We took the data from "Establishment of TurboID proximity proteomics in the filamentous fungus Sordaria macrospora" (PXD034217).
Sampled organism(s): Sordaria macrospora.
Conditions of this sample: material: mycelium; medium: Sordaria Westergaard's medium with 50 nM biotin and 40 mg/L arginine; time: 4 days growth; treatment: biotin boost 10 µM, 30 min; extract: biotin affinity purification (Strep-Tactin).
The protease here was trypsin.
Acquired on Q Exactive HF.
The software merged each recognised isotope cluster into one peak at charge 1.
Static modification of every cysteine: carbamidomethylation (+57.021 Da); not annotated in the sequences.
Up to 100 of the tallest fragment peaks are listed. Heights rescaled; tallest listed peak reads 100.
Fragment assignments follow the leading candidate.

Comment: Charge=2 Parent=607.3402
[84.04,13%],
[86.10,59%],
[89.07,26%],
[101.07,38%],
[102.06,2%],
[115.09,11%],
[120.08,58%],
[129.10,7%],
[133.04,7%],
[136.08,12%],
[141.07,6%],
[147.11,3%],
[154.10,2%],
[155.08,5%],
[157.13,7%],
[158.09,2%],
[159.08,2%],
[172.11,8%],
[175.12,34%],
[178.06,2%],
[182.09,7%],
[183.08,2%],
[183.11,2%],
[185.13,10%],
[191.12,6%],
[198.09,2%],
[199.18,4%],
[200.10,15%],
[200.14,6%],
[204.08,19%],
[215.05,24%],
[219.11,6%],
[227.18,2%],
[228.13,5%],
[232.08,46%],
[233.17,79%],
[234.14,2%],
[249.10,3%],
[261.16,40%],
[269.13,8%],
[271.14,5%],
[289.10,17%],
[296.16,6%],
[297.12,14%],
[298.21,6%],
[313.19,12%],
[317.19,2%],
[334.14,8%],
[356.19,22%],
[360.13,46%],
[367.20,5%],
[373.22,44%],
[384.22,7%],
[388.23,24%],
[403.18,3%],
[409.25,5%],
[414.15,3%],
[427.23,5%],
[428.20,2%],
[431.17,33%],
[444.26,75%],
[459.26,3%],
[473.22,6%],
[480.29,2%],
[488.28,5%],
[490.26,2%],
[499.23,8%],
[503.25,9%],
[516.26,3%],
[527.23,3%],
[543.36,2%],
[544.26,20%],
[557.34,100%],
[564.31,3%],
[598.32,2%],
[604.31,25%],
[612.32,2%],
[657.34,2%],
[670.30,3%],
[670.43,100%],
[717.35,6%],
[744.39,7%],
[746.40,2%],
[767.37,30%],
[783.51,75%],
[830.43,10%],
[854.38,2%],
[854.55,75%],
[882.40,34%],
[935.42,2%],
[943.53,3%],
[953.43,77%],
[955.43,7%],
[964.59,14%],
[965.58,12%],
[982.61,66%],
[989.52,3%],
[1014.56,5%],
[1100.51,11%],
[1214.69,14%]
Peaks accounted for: 670.43: y6; 557.34: y5; 444.26: y4; 783.51: y7; 854.55: y8; 982.61: y9; 86.10: imm L/I; 232.08: b2; 360.13: b3; 373.22: y3; 101.07: imm Q; 175.12: y1; 431.17: b4; 356.19: y3-NH3; 544.26: b5; 204.08: a2; 289.10: CQ internal; 200.10: QA internal; 964.59: y9-H2O; 84.04: imm Q-NH3; 965.58: y9-NH3; 313.19: QAL internal; 185.13: AL internal; 172.11: QA-CO internal; 133.04: imm C(cam); 157.13: AL-CO internal; 298.21: ALI internal; 473.22: CQAL internal; 427.23: y4-NH3; 199.18: LI-CO internal; 516.26: a5; 414.15: b4-NH3; 527.23: b5-NH3; 403.18: a4; 158.09: y1-NH3; 657.34: b6; 227.18: LI internal
Leading candidate: ACQALILAPTR 99%
Mods: only the fixed ones
Elemental formula: C52H92N16O15S
Theoretical neutral mass: 1212.6649 Da
Error: +0.8 ppm
Explained intensity: 60%
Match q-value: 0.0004